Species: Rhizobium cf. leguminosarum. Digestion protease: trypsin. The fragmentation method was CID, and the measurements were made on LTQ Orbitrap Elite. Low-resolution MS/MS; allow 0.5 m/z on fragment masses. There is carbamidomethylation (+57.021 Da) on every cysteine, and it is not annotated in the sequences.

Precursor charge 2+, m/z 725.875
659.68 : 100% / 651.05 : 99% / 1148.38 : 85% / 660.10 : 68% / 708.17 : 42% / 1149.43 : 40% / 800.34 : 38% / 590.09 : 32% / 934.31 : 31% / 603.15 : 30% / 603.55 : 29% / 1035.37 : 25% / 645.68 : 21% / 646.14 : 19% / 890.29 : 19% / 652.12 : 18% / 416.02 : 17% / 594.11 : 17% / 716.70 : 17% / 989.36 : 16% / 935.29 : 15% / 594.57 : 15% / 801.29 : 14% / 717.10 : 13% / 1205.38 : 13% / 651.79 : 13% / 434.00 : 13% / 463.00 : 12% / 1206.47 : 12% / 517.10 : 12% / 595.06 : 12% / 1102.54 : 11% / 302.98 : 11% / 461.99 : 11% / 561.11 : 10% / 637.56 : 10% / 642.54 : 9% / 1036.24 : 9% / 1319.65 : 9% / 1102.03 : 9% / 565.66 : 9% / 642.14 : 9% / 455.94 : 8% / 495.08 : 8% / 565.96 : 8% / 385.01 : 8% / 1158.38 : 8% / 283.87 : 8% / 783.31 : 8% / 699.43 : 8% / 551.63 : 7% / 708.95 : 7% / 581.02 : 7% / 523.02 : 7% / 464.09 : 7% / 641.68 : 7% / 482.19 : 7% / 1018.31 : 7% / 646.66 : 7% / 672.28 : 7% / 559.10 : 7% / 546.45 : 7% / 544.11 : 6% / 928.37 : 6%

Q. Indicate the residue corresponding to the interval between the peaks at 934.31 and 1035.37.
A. The observed gap, 101.06, agrees with the residue mass of threonine (T), 101.05.

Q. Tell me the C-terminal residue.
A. The residue is asparagine (N).

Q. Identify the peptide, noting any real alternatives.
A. IHGTNQPWTIGLN [99%]

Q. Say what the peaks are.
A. 659.68 (b12^2), 651.05 (b6), 1148.38 (b10), 1149.43 (b10 iso1), 800.34 (y7), 934.31 (b8), 603.15 (b11^2), 1035.37 (b9), 416.02 (y4), 716.70 (precursor-H2O^2), 935.29 (b8 iso1), 801.29 (y7 iso1), 1205.38 (b11), 1206.47 (b11 iso1), 517.10 (y5), 302.98 (y3), 1036.24 (b9 iso1), 495.08 (a5), 783.31 (y7-NH3), 523.02 (b5), 1018.31 (b9-NH3), 928.37 (y8)

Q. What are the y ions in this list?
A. y3, y4, y5, y7 and y8.

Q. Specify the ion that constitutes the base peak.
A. The signal at m/z 659.68 corresponds to b12^2, namely the first 12 residues (IHGTNQPWTIGL), charge 2+.

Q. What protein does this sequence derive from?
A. L,D-TPase catalytic domain-containing protein (A4A59_25435, A0A154IE87, Rhizobium leguminosarum), residues 164 to 176; the same sequence is also encoded elsewhere (other genes: 16).